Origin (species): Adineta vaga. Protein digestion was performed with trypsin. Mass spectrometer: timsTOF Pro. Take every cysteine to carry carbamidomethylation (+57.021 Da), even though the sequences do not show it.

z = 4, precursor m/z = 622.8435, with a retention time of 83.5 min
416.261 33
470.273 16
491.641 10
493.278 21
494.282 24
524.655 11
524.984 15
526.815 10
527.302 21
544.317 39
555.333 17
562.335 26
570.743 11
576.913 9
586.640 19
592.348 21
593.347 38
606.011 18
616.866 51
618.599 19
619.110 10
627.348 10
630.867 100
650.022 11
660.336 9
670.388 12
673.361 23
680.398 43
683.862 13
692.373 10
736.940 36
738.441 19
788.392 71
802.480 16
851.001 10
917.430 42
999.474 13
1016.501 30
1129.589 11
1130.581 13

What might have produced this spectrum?
HIELVPLHLAHVLVEDEQGLAR
ID confidence: probable

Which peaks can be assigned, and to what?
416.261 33 y4
470.273 16 b8^2
491.641 10 ?
493.278 21 b4
494.282 24 ?
524.655 11 b14^3
524.984 15 ?
526.815 10 b9^2
527.302 21 y5-17
544.317 39 y5
555.333 17 ?
562.335 26 b10^2
570.743 11 ?
576.913 9 ?
586.640 19 ?
592.348 21 b5
593.347 38 ?
606.011 18 b16^3
616.866 51 ?
618.599 19 parent-17^4
619.110 10 ?
627.348 10 ?
630.867 100 b11^2
650.022 11 ?
660.336 9 ?
670.388 12 ?
673.361 23 y6
680.398 43 b12^2
683.862 13 ?
692.373 10 ?
736.940 36 b13^2
738.441 19 ?
788.392 71 y7
802.480 16 b7
851.001 10 b15^2
917.430 42 y8
999.474 13 y9-17
1016.501 30 y9
1129.589 11 y10
1130.581 13 ?

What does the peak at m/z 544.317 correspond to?
The peak at m/z 544.317 is assigned to y5, which represents the last 5 residues (QGLAR), charge 1+.